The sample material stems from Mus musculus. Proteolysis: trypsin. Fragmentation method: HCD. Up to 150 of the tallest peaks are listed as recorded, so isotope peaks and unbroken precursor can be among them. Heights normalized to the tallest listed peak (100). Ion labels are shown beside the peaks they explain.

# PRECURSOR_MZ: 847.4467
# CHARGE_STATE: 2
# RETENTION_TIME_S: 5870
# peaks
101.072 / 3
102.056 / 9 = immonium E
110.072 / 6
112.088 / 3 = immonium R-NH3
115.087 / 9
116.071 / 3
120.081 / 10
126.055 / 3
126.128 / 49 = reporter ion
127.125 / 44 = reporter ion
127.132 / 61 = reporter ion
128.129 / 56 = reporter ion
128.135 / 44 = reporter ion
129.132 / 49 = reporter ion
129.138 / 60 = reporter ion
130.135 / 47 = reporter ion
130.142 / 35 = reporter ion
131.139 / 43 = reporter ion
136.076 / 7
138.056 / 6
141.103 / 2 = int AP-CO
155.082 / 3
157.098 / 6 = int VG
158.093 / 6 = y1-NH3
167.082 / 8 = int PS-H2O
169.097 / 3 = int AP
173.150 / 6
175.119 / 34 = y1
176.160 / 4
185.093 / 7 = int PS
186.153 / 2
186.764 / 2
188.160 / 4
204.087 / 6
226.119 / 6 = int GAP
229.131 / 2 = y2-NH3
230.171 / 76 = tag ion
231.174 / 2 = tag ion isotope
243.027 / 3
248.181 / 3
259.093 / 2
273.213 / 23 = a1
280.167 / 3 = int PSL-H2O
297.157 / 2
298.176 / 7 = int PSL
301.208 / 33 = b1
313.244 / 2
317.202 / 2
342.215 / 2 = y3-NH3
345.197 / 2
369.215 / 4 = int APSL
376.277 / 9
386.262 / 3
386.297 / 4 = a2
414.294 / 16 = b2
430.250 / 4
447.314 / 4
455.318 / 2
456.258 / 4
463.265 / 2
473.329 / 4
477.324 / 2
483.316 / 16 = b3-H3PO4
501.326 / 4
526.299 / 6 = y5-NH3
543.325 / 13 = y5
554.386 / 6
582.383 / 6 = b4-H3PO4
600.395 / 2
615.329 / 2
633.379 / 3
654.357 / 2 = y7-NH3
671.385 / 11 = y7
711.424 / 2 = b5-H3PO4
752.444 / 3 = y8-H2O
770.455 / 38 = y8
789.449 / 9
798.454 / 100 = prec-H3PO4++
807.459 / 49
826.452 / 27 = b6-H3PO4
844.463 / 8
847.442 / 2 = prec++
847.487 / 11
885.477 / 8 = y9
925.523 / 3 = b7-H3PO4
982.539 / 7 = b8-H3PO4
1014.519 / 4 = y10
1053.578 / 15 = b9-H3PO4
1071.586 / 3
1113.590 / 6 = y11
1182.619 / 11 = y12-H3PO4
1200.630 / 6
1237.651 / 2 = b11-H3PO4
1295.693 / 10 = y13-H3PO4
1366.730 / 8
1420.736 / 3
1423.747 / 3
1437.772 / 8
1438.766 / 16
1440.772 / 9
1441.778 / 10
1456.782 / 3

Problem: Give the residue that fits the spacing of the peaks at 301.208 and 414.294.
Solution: The gap amounts to 113.086; the matching residue is leucine or isoleucine (L/I) at residue mass 113.084.

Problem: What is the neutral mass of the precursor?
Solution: 1692.879 Da, calculated as (m/z − 1.00728) × 2.

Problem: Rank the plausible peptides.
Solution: (+229.16)-ALS(+79.97)VEDVGAPSLAR
Certainty: high, 99%
Alternatives: none

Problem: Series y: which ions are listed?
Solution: y1, y5, y7, y8, y9, y10 and y11.

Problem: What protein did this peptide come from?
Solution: cDNA sequence BC034090 (BC034090, A0A087WP46), residues 1086 to 1099.

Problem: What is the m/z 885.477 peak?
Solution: m/z: 885.477 | Ion: y9 | Description: the last 9 residues (DVGAPSLAR), charge 1+

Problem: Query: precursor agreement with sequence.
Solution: The calculated value is m/z 847.4398, and the resulting error is +8.1 ppm.